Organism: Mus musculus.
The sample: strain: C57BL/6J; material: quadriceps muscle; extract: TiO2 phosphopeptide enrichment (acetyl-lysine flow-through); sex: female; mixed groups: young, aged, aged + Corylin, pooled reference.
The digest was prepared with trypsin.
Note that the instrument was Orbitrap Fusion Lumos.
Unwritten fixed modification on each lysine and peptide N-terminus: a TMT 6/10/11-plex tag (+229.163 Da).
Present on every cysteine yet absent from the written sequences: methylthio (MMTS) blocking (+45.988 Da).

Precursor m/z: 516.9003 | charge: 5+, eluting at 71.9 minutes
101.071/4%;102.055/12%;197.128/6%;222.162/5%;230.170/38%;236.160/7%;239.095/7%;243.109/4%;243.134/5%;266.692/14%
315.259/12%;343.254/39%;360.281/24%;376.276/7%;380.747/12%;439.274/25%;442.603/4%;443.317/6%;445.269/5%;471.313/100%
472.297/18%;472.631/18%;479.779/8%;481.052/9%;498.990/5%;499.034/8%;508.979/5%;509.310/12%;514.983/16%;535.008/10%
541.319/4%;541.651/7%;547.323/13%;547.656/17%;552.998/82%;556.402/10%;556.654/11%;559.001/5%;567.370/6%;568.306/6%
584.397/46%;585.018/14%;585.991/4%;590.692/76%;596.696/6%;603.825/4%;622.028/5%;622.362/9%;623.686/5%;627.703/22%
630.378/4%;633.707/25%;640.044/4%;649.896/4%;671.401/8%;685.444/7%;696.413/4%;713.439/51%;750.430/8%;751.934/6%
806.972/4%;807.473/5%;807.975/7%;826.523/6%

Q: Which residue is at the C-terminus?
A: Lysine, written K.

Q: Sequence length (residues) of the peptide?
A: It has 15 residues.

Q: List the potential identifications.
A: IQLELNQVKS[Phospho]EIDRK
How sure: very high, 99%

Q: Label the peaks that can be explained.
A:
| m/z | ion |
|---|---|
| 471.313 | b2 |
| 713.439 | b4 |
| 584.397 | b3 |
| 343.254 | b1 |
| 230.170 | whole tag |
| 266.692 | y2^2 |
| 315.259 | a1 |
| 102.055 | imm. E |
| 380.747 | y4^2 |
| 556.402 | a3 |
| 479.779 | y6-H3PO4^2 |
| 376.276 | y1 |
| 685.444 | a4 |
| 443.317 | a2 |
| 567.370 | b3-NH3 |
| 826.523 | b5 |
| 445.269 | y5^2 |
| 630.378 | y3-NH3 |
| 696.413 | b4-NH3 |
| 101.071 | imm. Q |